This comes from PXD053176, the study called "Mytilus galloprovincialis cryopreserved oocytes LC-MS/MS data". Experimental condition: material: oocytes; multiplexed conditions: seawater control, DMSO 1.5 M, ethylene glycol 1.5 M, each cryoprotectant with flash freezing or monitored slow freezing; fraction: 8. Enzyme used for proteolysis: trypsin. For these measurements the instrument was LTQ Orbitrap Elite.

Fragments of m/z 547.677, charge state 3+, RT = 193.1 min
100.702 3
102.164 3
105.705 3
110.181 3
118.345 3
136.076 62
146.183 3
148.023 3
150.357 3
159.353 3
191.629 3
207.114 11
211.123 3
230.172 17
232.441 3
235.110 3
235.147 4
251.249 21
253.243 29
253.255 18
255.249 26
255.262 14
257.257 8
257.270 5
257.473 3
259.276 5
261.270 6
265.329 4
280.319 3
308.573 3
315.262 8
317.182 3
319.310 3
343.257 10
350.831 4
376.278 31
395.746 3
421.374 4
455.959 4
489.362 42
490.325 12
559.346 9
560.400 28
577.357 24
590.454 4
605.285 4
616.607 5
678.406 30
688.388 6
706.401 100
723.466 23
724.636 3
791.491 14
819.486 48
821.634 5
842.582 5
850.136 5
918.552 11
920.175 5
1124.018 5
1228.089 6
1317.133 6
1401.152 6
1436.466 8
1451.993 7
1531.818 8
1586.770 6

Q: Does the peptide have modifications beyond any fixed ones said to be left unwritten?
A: Yes, the peptide carries a TMT 6/10/11-plex tag on the N-terminus and a TMT 6/10/11-plex tag on K10.

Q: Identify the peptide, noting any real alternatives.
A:
* (+229.16)-LFSELVYALK(+229.16) [firm]

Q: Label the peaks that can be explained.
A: 706.401 b4, 136.076 immonium Y, 819.486 b5, 489.362 y2, 376.278 y1, 678.406 a4, 560.400 y3, 577.357 b3, 723.466 y4, 230.172 cleaved tag, 791.491 a5, 490.325 b2, 918.552 b6, 207.114 int FS-CO, 343.257 b1, 559.346 b3-H2O, 315.262 a1, 688.388 b4-H2O, 235.110 int FS

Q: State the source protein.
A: Vitellogenin domain-containing protein (MGAL_10B068583, A0A8B6DJL7), residues 209 to 218.

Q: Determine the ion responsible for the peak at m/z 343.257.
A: m/z 343.257: b1, the first residue (L), charge 1+.